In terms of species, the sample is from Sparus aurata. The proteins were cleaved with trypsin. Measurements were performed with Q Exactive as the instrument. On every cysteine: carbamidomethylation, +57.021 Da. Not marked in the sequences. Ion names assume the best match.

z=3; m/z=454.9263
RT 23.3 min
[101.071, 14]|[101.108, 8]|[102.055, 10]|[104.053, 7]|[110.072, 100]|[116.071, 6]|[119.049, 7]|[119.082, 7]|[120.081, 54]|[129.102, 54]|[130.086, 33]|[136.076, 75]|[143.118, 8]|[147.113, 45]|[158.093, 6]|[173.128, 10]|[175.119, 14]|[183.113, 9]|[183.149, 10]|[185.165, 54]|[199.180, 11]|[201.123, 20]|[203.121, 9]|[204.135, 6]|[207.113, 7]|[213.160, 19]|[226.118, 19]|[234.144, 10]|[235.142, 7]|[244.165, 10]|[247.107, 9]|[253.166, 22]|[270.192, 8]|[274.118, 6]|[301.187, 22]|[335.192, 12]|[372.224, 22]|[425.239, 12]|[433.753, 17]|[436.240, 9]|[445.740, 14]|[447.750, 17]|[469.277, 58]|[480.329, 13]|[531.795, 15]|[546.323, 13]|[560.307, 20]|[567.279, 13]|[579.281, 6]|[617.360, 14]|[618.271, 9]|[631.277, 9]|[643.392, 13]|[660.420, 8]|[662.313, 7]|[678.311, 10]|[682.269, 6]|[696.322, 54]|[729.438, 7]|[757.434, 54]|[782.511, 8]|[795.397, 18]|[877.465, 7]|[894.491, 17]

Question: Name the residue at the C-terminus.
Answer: Lysine, symbol K.

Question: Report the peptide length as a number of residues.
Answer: 12 amino acid residues.

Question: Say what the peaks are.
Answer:
m/z 147.113: y(1)
m/z 244.165: y(2)
m/z 301.187: y(3)
m/z 372.224: y(4)
m/z 469.277: y(5)
m/z 235.142: y(5)(2+)
m/z 270.192: b(2)
m/z 480.329: b(4)
m/z 643.392: b(5)
m/z 757.434: b(6)
m/z 894.491: b(7)
m/z 447.750: b(7)(2+)
m/z 531.795: b(9)(2+)
m/z 560.307: b(10)(2+)
m/z 129.102: y(1)-H2O
m/z 130.086: y(1)-NH3
m/z 253.166: b(2)-NH3
m/z 175.119: b(3)-H2O(2+)
m/z 877.465: b(7)-NH3
m/z 729.438: a(6)
m/z 226.118: internal PAG
m/z 101.108: K immonium
m/z 110.072: H immonium
m/z 136.076: Y immonium

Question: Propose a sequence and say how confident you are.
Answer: LRPLYNHPAGPK [0.99]

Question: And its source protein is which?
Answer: Mitochondrial pyruvate carrier (MPC2, A0A671V4Z2), residues 23 to 34.